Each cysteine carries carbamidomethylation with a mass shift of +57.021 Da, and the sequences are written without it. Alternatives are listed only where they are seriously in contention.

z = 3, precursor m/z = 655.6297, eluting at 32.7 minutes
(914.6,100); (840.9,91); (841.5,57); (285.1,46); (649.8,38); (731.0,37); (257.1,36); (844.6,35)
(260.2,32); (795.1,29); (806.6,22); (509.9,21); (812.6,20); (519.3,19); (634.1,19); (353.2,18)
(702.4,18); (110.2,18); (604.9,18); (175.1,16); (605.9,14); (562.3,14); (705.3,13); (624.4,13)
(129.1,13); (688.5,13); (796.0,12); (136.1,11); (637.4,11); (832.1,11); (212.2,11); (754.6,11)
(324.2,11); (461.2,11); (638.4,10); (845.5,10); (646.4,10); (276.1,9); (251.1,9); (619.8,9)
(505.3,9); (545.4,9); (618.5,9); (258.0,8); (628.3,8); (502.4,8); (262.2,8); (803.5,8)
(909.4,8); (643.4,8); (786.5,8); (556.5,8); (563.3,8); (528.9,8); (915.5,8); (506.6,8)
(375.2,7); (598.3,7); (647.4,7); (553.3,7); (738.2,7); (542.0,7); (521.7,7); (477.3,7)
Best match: HFGYGPAQGETDADMGRR (prob. 99%)
Calculated mass: 1963.8595 Da; Matched intensity: 52%; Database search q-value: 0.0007; Order not shown by the fragments: P6-A7, Q8-E10, T11-D12, A13-D14, M15-R17
Ions assigned:
136.1 immonium Y
175.1 y1
257.1 a2
260.2 y4²⁺
285.1 b2
324.2 b3-H2O
353.2 y6²⁺
461.2 y8²⁺
477.3 a4
505.3 b4
519.3 y4
542.0 y15³⁺
562.3 b5
618.5 y11²⁺
649.8 p-H2O³⁺
702.4 y13²⁺
705.3 y6
731.0 y14²⁺
812.6 y15²⁺
832.1 y16-H2O²⁺
840.9 y16²⁺
914.6 y17²⁺

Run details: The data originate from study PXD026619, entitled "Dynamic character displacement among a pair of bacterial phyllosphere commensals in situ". Species in the dataset: Rhizobium sp. Leaf68 and Sphingomonas sp. Leaf257. Digestion protease: trypsin. Acquisition: HCD on Orbitrap Fusion. MS2 resolution: low (0.5 m/z tolerance).